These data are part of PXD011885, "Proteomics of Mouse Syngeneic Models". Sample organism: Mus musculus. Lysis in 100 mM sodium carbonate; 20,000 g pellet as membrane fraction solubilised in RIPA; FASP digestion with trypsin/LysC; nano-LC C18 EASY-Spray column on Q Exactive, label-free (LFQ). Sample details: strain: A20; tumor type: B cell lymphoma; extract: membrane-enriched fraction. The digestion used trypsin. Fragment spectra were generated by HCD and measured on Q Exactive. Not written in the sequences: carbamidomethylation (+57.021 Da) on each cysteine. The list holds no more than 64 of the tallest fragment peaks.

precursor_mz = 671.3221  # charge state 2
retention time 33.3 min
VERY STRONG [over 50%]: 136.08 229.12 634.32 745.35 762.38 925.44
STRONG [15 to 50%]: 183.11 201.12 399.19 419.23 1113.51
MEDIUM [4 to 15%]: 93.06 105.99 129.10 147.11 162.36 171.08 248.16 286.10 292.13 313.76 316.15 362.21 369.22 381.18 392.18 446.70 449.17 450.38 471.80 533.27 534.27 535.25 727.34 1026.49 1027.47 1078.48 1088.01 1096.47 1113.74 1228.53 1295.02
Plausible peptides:
  LDSTYQTNGNTK	99%
Chemical formula: C55H88N16O23 | Monoisotopic mass: 1340.6208 Da | Error: +6.6 ppm | Precursor neutral mass: 1340.630 Da
Ion assignments:
147.11 → y1 +K
248.16 → y2 +T
362.21 → y3 +N
419.23 → y4 +G
533.27 → y5 +N
634.32 → y6 +T
762.38 → y7 +Q
925.44 → y8 +Y
1026.49 → y9 +T
1113.51 → y10 +S
1228.53 → y11 +D
229.12 → b2 +LD
316.15 → b3 +S
129.10 → y1-H2O
745.35 → y7-NH3
399.19 → b4-H2O
201.12 → a2
292.13 → int(YQ)
136.08 → imm(Y)